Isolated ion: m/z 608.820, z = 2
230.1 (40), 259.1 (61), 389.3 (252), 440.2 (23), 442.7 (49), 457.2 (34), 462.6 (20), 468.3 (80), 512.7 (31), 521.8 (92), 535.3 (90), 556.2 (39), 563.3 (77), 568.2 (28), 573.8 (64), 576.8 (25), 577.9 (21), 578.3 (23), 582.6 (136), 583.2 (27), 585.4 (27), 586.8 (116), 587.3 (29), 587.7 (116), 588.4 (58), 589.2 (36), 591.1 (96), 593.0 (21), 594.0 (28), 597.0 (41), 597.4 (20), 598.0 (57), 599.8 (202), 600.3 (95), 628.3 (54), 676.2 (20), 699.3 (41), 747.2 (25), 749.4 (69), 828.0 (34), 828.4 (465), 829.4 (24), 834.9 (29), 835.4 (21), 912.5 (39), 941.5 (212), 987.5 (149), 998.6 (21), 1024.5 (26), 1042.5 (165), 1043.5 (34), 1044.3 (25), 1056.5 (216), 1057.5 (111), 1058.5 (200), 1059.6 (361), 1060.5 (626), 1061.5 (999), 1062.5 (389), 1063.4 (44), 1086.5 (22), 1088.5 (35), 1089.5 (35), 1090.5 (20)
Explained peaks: y2-NH3 (259.1) | y3 (389.3) | a1 (440.2) | b1 (468.3) | prec-H2O^2+ (599.8) | b2 (628.3) | b3 (699.3) | y6 (749.4) | b4 (828.4) | b4 iso1 (829.4) | b5 (941.5) | b6-H2O (1024.5) | b6 (1042.5) | b6 iso1 (1043.5)
Candidates: {"[+304.2071]-YC[+57.0215]AEITR": "very high"}
Mods: a TMTpro tag on the N-terminus and carbamidomethylation on C2
Monoisotopic mass: 1215.6242 Da
Matched intensity: 26%
Bond coverage: 6 of 6
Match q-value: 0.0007
Precursor neutral mass: 1215.625 Da

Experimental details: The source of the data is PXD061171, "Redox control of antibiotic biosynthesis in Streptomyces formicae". Material from Streptomyces formicae was analysed. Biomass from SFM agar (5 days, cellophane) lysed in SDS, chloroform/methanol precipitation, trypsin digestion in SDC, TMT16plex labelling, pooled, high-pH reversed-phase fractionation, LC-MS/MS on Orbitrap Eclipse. Experimental condition: material: whole-cell biomass; medium: SFM agar; time: 5 days growth. Proteins were proteolysed with trypsin. Fragment spectra were generated by CID and measured on Orbitrap Eclipse. Fragment masses are of low resolution, good to about 0.5 m/z.